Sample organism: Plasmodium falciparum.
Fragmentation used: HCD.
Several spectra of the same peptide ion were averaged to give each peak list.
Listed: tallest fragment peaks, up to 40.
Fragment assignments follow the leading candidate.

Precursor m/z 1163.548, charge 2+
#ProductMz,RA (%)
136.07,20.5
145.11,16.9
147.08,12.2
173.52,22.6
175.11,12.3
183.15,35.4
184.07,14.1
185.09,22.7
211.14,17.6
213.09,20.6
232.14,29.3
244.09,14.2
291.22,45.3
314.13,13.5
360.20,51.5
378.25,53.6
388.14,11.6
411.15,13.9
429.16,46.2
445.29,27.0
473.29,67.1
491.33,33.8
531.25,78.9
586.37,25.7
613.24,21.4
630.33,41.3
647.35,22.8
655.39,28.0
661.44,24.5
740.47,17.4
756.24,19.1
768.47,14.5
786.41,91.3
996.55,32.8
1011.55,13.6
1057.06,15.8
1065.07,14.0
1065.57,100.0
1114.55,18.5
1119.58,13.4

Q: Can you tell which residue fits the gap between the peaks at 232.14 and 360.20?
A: For a gap of 128.06, the match is glutamine (Q), with residue mass 128.06.

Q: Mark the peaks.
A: cleaved tag at 145.11, b1 at 232.14, y1 at 291.22, b2 at 360.20, y2 at 378.25, a3 at 445.29, b3 at 473.29, y3 at 491.33, b4 at 586.37, b5-H3PO4 at 655.39, y5 at 661.44, b6-H3PO4 at 768.47, parent-H3PO4^2+ at 1114.55, y9-H3PO4 at 1119.58

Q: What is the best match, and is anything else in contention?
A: (itraq4)-SQLLS(ph)IQDMS(ph)EEGLLSK(itraq4)
Assignment confidence: 0.99

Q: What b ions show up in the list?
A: b1, b2, b3 and b4.

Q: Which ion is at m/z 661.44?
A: The peak at m/z 661.44 belongs to y5, i.e. the last 5 residues (GLLSK), charge 1+.

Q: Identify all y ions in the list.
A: y1, y2, y3 and y5.